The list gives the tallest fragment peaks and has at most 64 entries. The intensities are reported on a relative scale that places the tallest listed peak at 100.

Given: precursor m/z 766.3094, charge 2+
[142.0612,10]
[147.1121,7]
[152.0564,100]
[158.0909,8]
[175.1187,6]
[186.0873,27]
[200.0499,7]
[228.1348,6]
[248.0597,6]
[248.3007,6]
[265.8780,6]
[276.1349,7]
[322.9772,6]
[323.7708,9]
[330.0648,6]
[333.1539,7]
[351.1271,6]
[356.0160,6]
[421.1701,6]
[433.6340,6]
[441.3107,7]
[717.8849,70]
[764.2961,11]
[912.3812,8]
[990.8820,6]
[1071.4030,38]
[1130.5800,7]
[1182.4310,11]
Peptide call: NAFQC[Carbamidomethyl]FDEDNSGK
Probability correct: 90%
Precursor error: -0.2 ppm | Explained intensity: 27% | Taxon: Caenorhabditis elegans | Precursor neutral mass: 1530.604 Da | Order not shown by the fragments: N1-A2, C5-F6, D7-G12
Fragment matches: y(9) = 1071.4030, b(2) = 186.0873, y(7) = 764.2961, y(10)-NH3 = 1182.4310, a(2) = 158.0909, b(3) = 333.1539, y(1) = 147.1121

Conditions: Source species: Caenorhabditis elegans. Whole-worm lysate pulldown with biotinylated modified RNA baits; TCEP reduction, iodoacetamide alkylation, Lys-C/trypsin digestion, C18 desalting; nano RP-LC (50 cm EASY-Spray C18, 4 h gradient) on Q Exactive, DDA top-15 HCD; MaxQuant, iBAQ. The sample: material: whole worm lysate, RNA bait pulldown; time: gravid adult; medium: NGM plates with E. coli HB101. Cleavage enzyme: trypsin. Recorded on Q Exactive. Multiply charged fragments may be listed at their singly charged m/z, since the data were charge-deconvoluted.